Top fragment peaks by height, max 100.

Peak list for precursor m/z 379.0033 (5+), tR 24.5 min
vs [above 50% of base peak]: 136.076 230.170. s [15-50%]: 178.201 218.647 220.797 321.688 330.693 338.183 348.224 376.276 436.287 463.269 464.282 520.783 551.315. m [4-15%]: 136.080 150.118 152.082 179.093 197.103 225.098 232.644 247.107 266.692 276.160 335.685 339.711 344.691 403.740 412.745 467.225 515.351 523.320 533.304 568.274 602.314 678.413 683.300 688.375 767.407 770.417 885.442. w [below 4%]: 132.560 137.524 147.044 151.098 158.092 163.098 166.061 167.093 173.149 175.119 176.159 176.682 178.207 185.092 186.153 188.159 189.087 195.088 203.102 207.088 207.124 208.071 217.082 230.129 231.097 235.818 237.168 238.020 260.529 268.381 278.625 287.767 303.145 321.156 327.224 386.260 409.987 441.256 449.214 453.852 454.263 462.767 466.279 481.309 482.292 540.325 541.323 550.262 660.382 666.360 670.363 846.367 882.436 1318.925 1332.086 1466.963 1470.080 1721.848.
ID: (+229.16)-PHSHYDTEYRK(+229.16) (prob. 99%)
PTMs: a TMT 6/10/11-plex tag on the N-terminus and a TMT 6/10/11-plex tag on K11 | Theoretical neutral mass: 1889.9790 Da | Stretches of unproven order: none
Peak labels: 136.076 = imm. Y, 189.087 = internal DT-CO, 197.103 = internal HS-CO, 203.102 = internal TE-CO, 207.088 = internal HS-H2O, 217.082 = internal DT, 225.098 = internal HS, 230.129 = b4+++, 230.170 = intact tag, 231.097 = internal TE, 232.644 = b2++, 266.692 = y2++, 276.160 = b3++, 327.224 = b1, 335.685 = b4-H2O++, 339.711 = y3-NH3++, 344.691 = b4++, 348.224 = y3++, 376.276 = y1, 403.740 = y4-H2O++, 412.745 = y4++, 436.287 = a2, 449.214 = internal EYR, 454.263 = y5-H2O++, 463.269 = y5++, 464.282 = b2, 515.351 = y2-NH3, 520.783 = y6++, 523.320 = a3, 533.304 = b3-H2O, 550.262 = internal TEYR, 551.315 = b3, 602.314 = y7++, 660.382 = a4, 670.363 = b4-H2O, 678.413 = y3-NH3, 688.375 = b4

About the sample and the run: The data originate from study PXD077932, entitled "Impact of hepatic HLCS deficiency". Sample: Mus musculus. Recorded for this sample: run type: fraction series; material: liver; genotype: Hlcs floxed; time: 24 h fasted; tmt mix: eGFP-injected control and iCre-injected Hlcs liver knockout; fraction: 13. enzyme=trypsin. Which instrument and fragmentation? Orbitrap Fusion Lumos and HCD.